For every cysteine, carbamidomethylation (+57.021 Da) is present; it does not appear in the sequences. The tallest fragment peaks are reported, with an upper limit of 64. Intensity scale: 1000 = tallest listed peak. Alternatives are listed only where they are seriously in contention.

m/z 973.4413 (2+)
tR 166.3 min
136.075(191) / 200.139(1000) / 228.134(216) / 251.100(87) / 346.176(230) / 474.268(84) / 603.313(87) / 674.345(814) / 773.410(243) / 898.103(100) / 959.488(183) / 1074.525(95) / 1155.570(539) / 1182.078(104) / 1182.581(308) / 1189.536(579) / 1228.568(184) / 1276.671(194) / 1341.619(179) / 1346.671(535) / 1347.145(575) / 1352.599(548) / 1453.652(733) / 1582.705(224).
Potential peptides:
#1 YSLETYDDWVAEQQAK: 99%
Mods: none
Formula: C87H124N20O31
Precursor mass error: -3.1 ppm
Explained intensity: 63%
Cleavages seen: 11 of 15
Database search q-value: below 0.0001
Protein match: Uncharacterized protein (PP_5651, A0A140FWK1)
Neutral mass: 1944.868 Da
Fragment annotation: 136.075 (imm(Y)); 200.139 (y2-H2O); 251.100 (b2); 346.176 (b3-H2O); 474.268 (y4); 603.313 (y5); 674.345 (y6); 773.410 (y7); 959.488 (y8); 1074.525 (y9); 1189.536 (y10); 1352.599 (y11); 1453.652 (y12); 1582.705 (y13)

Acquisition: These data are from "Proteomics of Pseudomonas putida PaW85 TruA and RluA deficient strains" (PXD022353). Sampled organism(s): Pseudomonas putida KT2440. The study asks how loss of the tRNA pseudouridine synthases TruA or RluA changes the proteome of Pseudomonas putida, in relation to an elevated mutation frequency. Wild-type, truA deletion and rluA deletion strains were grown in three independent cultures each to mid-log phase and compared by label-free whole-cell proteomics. Sample details: strain: PaW85 (KT2440 isogenic); material: whole cells; genotype: rluA deletion; medium: M9 glucose + casamino acids; time: mid-log phase. For digestion, trypsin was used. The instrument in this experiment was LTQ Orbitrap XL.